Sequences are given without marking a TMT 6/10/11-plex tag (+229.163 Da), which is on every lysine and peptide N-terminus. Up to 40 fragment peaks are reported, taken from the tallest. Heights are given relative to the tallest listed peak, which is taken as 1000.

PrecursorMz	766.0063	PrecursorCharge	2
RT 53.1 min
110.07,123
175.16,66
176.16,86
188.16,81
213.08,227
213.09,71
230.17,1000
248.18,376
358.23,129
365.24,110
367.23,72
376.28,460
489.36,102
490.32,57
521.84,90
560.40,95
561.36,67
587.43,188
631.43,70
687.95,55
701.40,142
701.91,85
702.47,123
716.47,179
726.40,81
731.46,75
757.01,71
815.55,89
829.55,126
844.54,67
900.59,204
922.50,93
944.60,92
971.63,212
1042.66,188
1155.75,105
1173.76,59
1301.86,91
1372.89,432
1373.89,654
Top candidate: KELAAALK 0.99
Elemental formula: C62[13C]12H130N13[15N]3O17
Theoretical neutral mass: 1530.0113 Da
Share of listed intensity explained: 51%
Cleavages seen: 7 of 7
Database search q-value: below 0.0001
Measured neutral mass: 1529.998 Da
Order taken from the database: none
Annotation:
110.07,123 n/a
175.16,66 n/a
176.16,86 n/a
188.16,81 n/a
213.08,227 n/a
213.09,71 n/a
230.17,1000 cleaved tag
248.18,376 n/a
358.23,129 n/a
365.24,110 n/a
367.23,72 n/a
376.28,460 y1
489.36,102 y2
490.32,57 n/a
521.84,90 b6^2+
560.40,95 y3
561.36,67 n/a
587.43,188 b1
631.43,70 y4
687.95,55 n/a
701.40,142 n/a
701.91,85 n/a
702.47,123 y5
716.47,179 b2
726.40,81 n/a
731.46,75 n/a
757.01,71 precursor-H2O^2+
815.55,89 y6
829.55,126 b3
844.54,67 n/a
900.59,204 b4
922.50,93 n/a
944.60,92 y7
971.63,212 b5
1042.66,188 b6
1155.75,105 b7
1173.76,59 n/a
1301.86,91 n/a
1372.89,432 n/a
1373.89,654 n/a

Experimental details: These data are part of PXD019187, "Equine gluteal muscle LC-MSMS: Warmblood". The sample was taken from Equus caballus. Sample conditions: strain: Warmblood; material: gluteus medius muscle; mixed groups: myofibrillar myopathy and control horses in one TMT10 set; extract: RIPA buffer protein extract, tryptic peptides. Peptides were produced with trypsin as the protease. Mass spectrometer used: Q Exactive HF.